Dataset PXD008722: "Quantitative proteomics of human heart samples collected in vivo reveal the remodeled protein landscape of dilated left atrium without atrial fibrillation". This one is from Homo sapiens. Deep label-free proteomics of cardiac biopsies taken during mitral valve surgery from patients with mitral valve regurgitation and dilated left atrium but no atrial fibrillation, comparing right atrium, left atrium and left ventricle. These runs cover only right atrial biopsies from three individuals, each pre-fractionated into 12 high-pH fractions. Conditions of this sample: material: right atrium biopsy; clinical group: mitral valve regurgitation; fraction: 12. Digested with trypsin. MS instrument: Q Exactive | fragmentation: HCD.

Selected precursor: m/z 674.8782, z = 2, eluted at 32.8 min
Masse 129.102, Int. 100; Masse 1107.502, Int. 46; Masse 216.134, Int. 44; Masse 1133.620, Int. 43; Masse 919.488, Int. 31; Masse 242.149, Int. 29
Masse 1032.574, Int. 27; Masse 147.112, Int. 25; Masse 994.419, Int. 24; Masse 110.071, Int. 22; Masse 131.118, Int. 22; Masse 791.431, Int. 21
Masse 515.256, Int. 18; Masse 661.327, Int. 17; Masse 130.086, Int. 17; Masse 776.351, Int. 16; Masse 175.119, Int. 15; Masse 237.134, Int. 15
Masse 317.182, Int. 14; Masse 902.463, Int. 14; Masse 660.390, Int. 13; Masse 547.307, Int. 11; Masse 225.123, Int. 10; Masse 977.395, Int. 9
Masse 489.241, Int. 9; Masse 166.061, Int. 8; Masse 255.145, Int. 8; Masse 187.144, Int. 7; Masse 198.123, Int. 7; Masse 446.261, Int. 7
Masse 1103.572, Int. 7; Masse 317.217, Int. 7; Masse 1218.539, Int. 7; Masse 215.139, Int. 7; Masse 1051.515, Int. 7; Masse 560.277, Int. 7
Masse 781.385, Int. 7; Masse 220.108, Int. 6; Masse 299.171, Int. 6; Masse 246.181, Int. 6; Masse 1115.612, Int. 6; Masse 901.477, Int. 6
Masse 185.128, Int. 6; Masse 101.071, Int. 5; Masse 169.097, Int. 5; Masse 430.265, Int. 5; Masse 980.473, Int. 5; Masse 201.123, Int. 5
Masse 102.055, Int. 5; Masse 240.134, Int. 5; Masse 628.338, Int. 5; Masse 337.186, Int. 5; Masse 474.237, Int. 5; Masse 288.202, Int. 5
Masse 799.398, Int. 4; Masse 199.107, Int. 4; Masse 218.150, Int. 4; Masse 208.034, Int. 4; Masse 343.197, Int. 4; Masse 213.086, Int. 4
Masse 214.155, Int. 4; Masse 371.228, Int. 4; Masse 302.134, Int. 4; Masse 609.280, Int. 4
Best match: SKTIQMLTEAVK
Reliability: 0.99
Mods: none; Theoretical neutral mass: 1347.7432 Da; Matched intensity: 54%; Cleavages seen: 10 of 11; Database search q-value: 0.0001; Protein: Ryanodine receptor 2 (RYR2, Q92736); Protein positions: 1789-1800; Taxon: Homo sapiens; Stretches of unproven order: S1-K2
Matched peaks:
- 101.071: imm(Q)
- 102.055: imm(E)
- 129.102: y1-H2O
- 130.086: y1-NH3
- 147.112: y1
- 198.123: b2-H2O
- 199.107: b2-NH3
- 216.134: b2
- 246.181: y2
- 299.171: b3-H2O
- 302.134: TEA internal
- 317.182: b3
- 317.217: y3
- 343.197: TIQ internal
- 430.265: b4
- 446.261: y4
- 474.237: TIQM internal
- 547.307: y5
- 660.390: y6
- 791.431: y7
- 901.477: y8-H2O
- 902.463: y8-NH3
- 919.488: y8
- 1032.574: y9
- 1103.572: b10
- 1115.612: y10-H2O
- 1133.620: y10